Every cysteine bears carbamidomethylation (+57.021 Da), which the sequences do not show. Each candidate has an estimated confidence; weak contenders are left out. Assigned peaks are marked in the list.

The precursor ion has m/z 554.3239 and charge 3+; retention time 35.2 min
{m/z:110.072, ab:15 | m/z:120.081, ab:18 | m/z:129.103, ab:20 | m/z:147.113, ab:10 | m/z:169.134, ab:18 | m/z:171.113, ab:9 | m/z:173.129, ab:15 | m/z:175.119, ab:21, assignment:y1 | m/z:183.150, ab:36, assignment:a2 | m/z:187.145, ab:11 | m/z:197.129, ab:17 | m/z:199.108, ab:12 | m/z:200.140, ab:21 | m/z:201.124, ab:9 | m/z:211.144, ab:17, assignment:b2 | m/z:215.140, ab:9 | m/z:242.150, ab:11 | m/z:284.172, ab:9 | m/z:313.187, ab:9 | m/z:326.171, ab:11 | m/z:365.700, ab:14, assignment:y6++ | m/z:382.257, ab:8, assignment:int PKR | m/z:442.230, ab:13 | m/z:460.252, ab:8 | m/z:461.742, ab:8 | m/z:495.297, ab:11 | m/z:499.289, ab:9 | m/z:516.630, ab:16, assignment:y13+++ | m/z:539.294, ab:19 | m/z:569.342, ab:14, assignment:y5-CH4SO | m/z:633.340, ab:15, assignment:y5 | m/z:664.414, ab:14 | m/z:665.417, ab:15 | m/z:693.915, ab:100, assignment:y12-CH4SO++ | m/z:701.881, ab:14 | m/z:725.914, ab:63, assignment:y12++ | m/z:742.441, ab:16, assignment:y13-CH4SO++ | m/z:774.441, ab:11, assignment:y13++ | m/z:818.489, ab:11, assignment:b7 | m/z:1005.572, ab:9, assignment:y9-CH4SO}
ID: LPPKRPELPPTLM[Oxidation]R (0.90)
Formula: C75H129N21O19S
Share of listed intensity explained: 51%
Bond coverage: 6 of 13
Measured neutral mass: 1659.950 Da
Order not shown by the fragments: P3-E7, P10-M13

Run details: Experimental condition: material: SDS-PAGE gel band of immunoprecipitate; treatment: immunoprecipitation with monoclonal antibody; extract: antibody pull-down, in-gel digest. Proteolysis: trypsin. The peptide ions were fragmented by HCD.